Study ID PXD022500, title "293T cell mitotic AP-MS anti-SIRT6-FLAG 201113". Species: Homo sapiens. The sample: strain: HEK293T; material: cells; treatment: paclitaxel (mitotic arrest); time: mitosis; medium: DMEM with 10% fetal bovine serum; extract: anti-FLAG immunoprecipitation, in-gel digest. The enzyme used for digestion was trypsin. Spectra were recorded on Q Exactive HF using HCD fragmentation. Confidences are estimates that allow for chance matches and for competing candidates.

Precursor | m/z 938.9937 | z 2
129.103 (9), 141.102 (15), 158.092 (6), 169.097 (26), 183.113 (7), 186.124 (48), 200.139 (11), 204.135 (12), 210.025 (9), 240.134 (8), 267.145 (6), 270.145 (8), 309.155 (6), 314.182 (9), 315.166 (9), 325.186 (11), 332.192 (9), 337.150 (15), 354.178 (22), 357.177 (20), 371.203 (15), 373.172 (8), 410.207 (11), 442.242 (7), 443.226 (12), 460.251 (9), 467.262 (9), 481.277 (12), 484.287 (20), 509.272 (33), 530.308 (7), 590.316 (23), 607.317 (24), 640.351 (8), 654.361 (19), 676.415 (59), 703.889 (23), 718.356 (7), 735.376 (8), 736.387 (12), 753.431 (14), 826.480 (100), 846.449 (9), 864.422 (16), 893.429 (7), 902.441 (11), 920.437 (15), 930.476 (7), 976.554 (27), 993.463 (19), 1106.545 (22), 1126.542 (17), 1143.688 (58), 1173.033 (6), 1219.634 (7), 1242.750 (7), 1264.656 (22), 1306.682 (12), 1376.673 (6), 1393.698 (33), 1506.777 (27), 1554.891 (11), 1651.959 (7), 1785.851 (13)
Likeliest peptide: NAK[+57.0215]ISSLLEEQFQQGK (weak, 50%); [+57.0215]-NAKISSLLEEQFQQGK (very weak, 35%)
Protein match: Small ribosomal subunit protein eS8 (RPS8, P62241)
Residues: 155-170
Neutral mass: 1875.973 Da
Annotated peaks (best match):
m/z 186.124: y2-H2O
m/z 1393.698: y12
m/z 1506.777: y13
m/z 607.317: y5
m/z 1106.545: y9
m/z 354.178: b3-NH3
m/z 484.287: b4
m/z 993.463: y8
m/z 864.422: y7
m/z 371.203: b3
m/z 753.431: b7-H2O
m/z 204.135: y2
m/z 443.226: y4-NH3
m/z 332.192: y3
m/z 129.103: y1-H2O
m/z 315.166: y3-NH3
m/z 314.182: y3-H2O
m/z 846.449: y14²⁺
m/z 467.262: b4-NH3
m/z 460.251: y4
m/z 735.376: y6
m/z 442.242: y4-H2O
m/z 718.356: y6-NH3
m/z 1219.634: y10
m/z 930.476: prec-NH3²⁺
m/z 1376.673: y12-NH3
m/z 158.092: a2